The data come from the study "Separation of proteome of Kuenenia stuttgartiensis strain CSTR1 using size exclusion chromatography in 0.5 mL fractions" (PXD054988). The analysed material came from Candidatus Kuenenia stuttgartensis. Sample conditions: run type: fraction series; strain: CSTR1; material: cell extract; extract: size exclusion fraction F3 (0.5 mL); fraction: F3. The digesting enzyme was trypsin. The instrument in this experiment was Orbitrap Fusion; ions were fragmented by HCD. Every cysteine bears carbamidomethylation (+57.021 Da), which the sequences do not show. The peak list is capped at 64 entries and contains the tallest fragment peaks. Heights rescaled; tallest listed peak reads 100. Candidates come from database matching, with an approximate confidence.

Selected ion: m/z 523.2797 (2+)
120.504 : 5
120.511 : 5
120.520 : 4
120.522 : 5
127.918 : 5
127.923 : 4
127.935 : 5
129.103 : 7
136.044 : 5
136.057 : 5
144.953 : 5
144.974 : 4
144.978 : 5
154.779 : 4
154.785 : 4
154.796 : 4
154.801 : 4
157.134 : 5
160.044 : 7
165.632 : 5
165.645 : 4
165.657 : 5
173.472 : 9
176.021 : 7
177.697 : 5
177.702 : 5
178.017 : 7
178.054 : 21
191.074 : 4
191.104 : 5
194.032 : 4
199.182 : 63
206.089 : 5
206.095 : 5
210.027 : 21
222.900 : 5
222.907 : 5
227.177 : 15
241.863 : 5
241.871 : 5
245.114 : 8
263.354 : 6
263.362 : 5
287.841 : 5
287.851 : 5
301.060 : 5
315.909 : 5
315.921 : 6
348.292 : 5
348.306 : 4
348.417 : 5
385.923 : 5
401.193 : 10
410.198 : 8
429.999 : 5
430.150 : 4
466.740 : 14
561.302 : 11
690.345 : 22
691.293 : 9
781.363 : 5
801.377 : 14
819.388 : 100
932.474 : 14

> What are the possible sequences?
LIEEEREK (firm, 98%)

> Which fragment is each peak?
129.103 (y1-H2O) | 199.182 (a2) | 227.177 (b2) | 401.193 (y6-H2O^2) | 410.198 (y6^2) | 466.740 (y7^2) | 561.302 (y4) | 690.345 (y5) | 801.377 (y6-H2O) | 819.388 (y6) | 932.474 (y7)

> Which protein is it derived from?
30S ribosomal protein S1 (rpsA, Q1PZV8, Kuenenia stuttgartiensis), residues 200 to 207; the same sequence is also encoded elsewhere (other genes: 1).

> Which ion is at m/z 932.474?
m/z 932.474 = y7; the last 7 residues (IEEEREK), charge 1+.

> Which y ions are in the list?
y4, y5, y6 and y7.